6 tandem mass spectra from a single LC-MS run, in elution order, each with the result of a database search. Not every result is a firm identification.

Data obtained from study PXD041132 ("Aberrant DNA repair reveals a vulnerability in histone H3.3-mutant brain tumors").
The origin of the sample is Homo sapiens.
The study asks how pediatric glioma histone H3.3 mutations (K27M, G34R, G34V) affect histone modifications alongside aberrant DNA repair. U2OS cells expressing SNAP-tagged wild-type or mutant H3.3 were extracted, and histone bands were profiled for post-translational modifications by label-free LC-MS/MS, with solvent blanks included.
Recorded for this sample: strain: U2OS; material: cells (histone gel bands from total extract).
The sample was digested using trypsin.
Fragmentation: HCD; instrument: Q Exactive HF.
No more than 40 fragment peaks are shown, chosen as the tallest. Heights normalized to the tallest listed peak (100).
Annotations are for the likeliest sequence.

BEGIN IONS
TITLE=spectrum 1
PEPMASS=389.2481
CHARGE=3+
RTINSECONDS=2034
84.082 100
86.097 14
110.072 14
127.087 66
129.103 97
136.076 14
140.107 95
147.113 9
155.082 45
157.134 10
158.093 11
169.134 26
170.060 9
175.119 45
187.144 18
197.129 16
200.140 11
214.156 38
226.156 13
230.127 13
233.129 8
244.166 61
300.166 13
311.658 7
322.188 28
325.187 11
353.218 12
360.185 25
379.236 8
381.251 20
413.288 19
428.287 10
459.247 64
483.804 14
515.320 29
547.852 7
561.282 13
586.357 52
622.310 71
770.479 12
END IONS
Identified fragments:
- 147.11: y(1) +K
- 244.17: y(2) +P
- 428.29: y(3) +K(prop)
- 515.32: y(4) +S
- 586.36: y(5) +A
- 770.48: y(6) +K(prop)
- 483.80: y(8)^2 +PV
- 547.85: y(9)^2 +K
- 200.14: b(2) +AK
- 129.10: y(1)-18
- 226.16: y(2)-18
- 379.24: b(4)-17
- 84.08: Imm-K-17
Peptide call: AKPVK(prop)ASK(prop)PK (prob. 90%)
Mods: propionylation on K5 and propionylation on K8
Chemical formula: C54H96N14O14
Bonds covered: 8 of 9

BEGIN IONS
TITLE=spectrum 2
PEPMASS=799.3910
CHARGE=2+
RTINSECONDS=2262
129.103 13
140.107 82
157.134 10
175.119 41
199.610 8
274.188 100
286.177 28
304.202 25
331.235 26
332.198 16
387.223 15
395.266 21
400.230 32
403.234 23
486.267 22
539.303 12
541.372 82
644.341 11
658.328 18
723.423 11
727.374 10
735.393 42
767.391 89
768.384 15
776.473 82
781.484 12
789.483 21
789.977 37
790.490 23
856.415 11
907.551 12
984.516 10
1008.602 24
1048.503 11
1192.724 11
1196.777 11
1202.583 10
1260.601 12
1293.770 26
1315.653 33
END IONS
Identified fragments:
- 175.12: y(1) +R
- 274.19: y(2) +V
- 486.27: y(4) +PD
- 644.34: y(6) +GT
- 727.37: y(7)-64
- 856.42: y(8)-64
- 1260.60: b(11)-64
- 767.39: prec-64^2
Peptide call: KFAMK(lac)EM(ox)GTPDVR (prob. 25%) or K(lac)FAMKEM(ox)GTPDVR (prob. 5%)

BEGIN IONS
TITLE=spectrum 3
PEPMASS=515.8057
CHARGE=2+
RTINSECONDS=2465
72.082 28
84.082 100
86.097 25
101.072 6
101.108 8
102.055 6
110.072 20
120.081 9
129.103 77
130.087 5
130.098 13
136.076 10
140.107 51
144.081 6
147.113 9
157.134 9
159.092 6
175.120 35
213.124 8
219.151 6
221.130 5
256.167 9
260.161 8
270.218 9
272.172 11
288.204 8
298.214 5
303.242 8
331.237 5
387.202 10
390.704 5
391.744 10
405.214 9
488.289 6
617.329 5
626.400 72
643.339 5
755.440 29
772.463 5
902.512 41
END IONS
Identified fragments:
- 175.12: y(1) +R
- 288.20: y(2) +L
- 626.40: y(5) +PGK(prop)
- 755.44: y(6) +E
- 902.51: y(7) +F
- 405.21: b(3) +KFE
- 387.20: b(3)-18
- 101.11: a(1)
- 84.08: Imm-K-17
- 86.10: Imm-L/I
- 102.06: Imm-E
- 120.08: Imm-F
Peptide call: KFEPGK(prop)LR (prob. 90%)
Mods: propionylation on K6
Chemical formula: C48H79N13O12
Bonds covered: 5 of 7

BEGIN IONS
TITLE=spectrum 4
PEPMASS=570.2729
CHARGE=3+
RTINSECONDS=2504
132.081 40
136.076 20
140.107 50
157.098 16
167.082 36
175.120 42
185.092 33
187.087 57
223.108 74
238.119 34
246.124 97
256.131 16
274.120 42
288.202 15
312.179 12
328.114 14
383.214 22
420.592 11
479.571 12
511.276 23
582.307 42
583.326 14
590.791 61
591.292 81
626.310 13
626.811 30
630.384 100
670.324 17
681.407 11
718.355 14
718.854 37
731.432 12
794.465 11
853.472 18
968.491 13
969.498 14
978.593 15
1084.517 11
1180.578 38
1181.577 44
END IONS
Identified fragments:
- 175.12: y(1) +R
- 312.18: y(2) +H
- 383.21: y(3) +A
- 511.28: y(4) +Q
- 582.31: y(5) +A
- 853.47: y(7) +SK(prop)
- 968.49: y(8) +D
- 1180.58: y(10) +PD
- 590.79: y(10)^2
- 626.31: y(11)^2 +A
- 718.36: y(13)^2 +PS
- 274.12: b(2) +SW
- 246.12: a(2)
- 238.12: int. PSA-18
- 256.13: int. PSA
- 328.11: int. PDD
- 591.29: y(10)^2+i
- 969.50: y(8)+i
- 1181.58: y(10)+i
Peptide call: SWPSAPDDSK(prop)AQAHR (prob. 85%)
Mods: propionylation on K10
Chemical formula: C73H109N23O25
Bonds covered: 10 of 14

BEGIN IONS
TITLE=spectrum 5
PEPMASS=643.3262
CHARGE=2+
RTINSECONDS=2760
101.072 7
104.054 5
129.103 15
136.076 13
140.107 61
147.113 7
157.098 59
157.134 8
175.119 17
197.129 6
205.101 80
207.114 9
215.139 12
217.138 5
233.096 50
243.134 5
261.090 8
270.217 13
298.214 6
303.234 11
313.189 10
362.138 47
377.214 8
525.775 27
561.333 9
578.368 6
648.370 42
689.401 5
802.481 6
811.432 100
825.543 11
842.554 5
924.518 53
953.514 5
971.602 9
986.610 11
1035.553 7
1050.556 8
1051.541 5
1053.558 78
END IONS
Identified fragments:
- 175.12: y(1) +R
- 377.21: y(3) +TT
- 561.33: y(4) +K(prop)
- 648.37: y(5) +S
- 811.43: y(6) +Y
- 924.52: y(7) +I
- 1053.56: y(8) +E
- 233.10: b(2) +TM
- 362.14: b(3) +E
- 1035.55: y(8)-18
- 205.10: a(2)
- 215.14: int. EI-28
- 243.13: int. EI
- 261.09: int. ME
- 104.05: Imm-M
- 136.08: Imm-Y
Peptide call: TMEIYSK(prop)TTR (prob. 90%)
Mods: propionylation on K7
Chemical formula: C55H92N14O19S
Bonds covered: 7 of 9

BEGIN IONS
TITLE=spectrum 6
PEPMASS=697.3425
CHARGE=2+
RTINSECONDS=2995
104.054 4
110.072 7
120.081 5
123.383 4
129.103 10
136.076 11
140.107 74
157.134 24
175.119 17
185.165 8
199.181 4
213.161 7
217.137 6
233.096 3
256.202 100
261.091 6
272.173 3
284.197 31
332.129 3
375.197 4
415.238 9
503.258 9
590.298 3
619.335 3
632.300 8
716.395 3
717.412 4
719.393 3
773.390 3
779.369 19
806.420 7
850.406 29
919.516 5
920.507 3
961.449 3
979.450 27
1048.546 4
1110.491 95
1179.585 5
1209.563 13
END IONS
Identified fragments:
- 175.12: y(1) +R
- 375.20: y(3) +AE
- 503.26: y(4) +Q
- 632.30: y(5) +E
- 779.37: y(6) +F
- 850.41: y(7) +A
- 979.45: y(8) +E
- 1110.49: y(9) +M
- 1209.56: y(10) +V
- 284.20: b(2) +K(prop)V
- 415.24: b(3) +M
- 157.13: a(1)
- 256.20: a(2)
- 233.10: int. ME-28
- 261.09: int. ME
- 332.13: int. MEA
- 104.05: Imm-M
- 120.08: Imm-F
Peptide call: K(prop)VMEAFEQAER (prob. 90%)
Mods: propionylation on K1
Chemical formula: C60H96N16O20S
Bonds covered: 9 of 10